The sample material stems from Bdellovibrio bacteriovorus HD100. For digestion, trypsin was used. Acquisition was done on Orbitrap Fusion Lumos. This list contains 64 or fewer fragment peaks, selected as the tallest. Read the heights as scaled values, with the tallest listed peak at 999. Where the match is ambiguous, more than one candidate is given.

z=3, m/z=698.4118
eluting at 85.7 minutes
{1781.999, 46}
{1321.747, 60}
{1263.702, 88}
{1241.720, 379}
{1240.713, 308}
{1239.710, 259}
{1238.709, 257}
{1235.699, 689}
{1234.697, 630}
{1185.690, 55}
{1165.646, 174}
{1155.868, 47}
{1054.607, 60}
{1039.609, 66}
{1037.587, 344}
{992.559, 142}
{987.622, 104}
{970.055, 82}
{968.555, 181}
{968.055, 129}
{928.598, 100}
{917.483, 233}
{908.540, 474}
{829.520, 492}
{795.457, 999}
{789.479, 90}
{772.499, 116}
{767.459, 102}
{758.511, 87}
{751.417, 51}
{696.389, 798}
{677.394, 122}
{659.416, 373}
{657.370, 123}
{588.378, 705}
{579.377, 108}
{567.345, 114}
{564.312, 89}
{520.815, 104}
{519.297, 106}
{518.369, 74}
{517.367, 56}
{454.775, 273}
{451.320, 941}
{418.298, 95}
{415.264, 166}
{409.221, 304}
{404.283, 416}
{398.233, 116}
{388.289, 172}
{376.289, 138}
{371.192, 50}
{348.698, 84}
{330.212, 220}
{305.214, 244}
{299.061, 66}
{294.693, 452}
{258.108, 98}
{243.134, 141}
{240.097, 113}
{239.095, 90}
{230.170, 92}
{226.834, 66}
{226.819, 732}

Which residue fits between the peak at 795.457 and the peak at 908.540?
Measured gap 113.083 versus residue mass 113.084: a match to leucine or isoleucine (L/I).

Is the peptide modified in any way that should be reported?
Yes, the peptide has a TMTpro tag on the N-terminus and a TMTpro tag on K13.

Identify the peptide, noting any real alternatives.
(tmtpro)-VYEVLEQVGLAHK(tmtpro) (prob. 99%)

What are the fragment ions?
int. EQ-18	240.10
int. LE	243.13
int. EQ	258.11
y2^2+	294.69
tag ion	305.21
y3^2+	330.21
int. LEQ	371.19
a1	376.29
b1	404.28
y5^2+	415.26
y1	451.32
b2	567.35
y2	588.38
y3	659.42
b3	696.39
a4	767.46
y4	772.50
b4	795.46
y5	829.52
b5	908.54
y6	928.60
b6	1037.59
b7	1165.65
y8	1185.69

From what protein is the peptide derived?
Cell division ATP-binding protein FtsE (ftsE, Q6MRC3), residues 118 to 130.

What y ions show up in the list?
y1, y2, y3, y4, y5, y6 and y8.

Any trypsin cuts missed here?
It has none.